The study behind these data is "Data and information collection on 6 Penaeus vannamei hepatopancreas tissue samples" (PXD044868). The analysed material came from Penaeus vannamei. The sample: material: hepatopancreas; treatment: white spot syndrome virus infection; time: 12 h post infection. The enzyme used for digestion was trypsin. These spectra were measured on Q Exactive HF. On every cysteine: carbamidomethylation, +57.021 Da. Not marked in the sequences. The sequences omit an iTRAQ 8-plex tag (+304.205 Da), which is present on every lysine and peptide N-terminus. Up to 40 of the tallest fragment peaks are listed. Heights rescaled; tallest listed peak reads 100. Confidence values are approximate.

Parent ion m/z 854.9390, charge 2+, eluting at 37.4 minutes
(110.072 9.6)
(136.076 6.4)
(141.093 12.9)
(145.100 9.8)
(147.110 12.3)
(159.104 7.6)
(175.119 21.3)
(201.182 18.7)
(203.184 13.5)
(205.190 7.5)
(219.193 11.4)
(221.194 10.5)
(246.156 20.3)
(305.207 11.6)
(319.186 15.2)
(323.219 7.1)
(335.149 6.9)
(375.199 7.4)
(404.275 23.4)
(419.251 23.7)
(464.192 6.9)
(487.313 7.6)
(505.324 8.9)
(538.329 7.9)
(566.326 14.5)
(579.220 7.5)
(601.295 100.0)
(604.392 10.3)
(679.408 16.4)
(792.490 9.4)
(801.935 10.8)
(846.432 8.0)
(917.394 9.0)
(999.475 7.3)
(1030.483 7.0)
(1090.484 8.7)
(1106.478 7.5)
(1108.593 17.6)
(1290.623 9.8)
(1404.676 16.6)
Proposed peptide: NFLISNDPEEAR
How sure: confident, 99%
Modifications: only the fixed ones | Theoretical neutral mass: 1707.8735 Da | Intensity explained: 50% | Cleavages seen: 8 of 11 | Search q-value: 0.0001 | Precursor neutral mass: 1707.863 Da
Interpreted peaks: y1 = 175.119 | y2 = 246.156 | y3 = 375.199 | b1 = 419.251 | a2 = 538.329 | b2 = 566.326 | y5 = 601.295 | b3 = 679.408 | b4 = 792.490 | prec-NH3++ = 846.432 | y8 = 917.394 | y9 = 1030.483 | b7 = 1108.593 | y11 = 1290.623